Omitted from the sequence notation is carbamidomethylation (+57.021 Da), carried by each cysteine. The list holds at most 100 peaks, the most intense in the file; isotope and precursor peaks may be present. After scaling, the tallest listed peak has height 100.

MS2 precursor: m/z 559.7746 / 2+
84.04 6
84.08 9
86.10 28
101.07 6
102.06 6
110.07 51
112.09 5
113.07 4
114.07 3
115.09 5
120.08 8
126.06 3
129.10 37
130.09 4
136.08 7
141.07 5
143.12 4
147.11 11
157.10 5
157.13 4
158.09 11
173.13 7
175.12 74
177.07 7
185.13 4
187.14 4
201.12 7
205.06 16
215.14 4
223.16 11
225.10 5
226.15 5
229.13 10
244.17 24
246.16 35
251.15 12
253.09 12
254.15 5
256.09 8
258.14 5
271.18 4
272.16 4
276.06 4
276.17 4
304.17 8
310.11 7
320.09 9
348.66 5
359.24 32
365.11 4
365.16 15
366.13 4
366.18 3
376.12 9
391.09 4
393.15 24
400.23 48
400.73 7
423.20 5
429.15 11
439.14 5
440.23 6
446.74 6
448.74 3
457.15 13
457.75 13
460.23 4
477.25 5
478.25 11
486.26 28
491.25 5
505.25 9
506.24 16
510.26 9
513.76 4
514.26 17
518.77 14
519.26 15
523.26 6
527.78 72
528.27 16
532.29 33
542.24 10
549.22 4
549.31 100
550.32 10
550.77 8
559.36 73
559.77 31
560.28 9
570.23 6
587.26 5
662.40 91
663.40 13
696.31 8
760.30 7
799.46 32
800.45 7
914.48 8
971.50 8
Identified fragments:
175.12	y1+
246.16	y2+
359.24	y3+
549.31	y4+
662.40	y5+
799.46	y6+
400.23	y6++
914.48	y7+
457.75	y7++
971.50	y8+
486.26	y8++
205.06	b2+
320.09	b3+
457.15	b4+
570.23	b5+
760.30	b6+
158.09	y1-NH3+
229.13	y2-NH3+
532.29	y4-NH3+
448.74	y7-H2O++
477.25	y8-H2O++
141.07	b2-CH4SO+
256.09	b3-CH4SO+
393.15	b4-CH4SO+
439.14	b4-H2O+
506.24	b5-CH4SO+
696.31	b6-CH4SO+
177.07	a2+
429.15	a4+
542.24	a5+
527.78	precursor-CH4SO++
550.77	precursor-H2O++
559.77	precursor++
157.13	int(IA-CO)
185.13	int(IA)
223.16	int(HL-CO)
225.10	int(DH-CO)
251.15	int(HL)
253.09	int(DH)
276.17	int(LW[+3.9949]-CO)
304.17	int(LW[+3.9949])
310.11	int(GDH)
366.18	int(DHL)
423.20	int(GDHL)
86.10	Imm-L/I
110.07	Imm-H
112.09	Imm-R-NH3
400.73	y6++ iso1
528.27	precursor-CH4SO++ iso1
550.32	y4+ iso1
560.28	precursor++ iso1
663.40	y5+ iso1
Candidate peptides:
- M[+15.9949]GDHLW[+3.9949]IAR [0.90]
Chemical formula: C48H75N15O14S; Matched intensity: 70%; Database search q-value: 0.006; Protein match: Glutamine synthetase (Glul, P15105); Location: 214-222; Species: Mus musculus; Observed mass: 1117.535 Da; Stretches of unproven order: none

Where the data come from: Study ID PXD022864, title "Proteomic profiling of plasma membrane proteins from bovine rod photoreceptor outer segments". Organisms in this study: Bos taurus and Mus musculus. Experimental condition: material: retina serial section; section number: 6. Proteins were digested with trypsin. Measured on Q Exactive HF (HCD).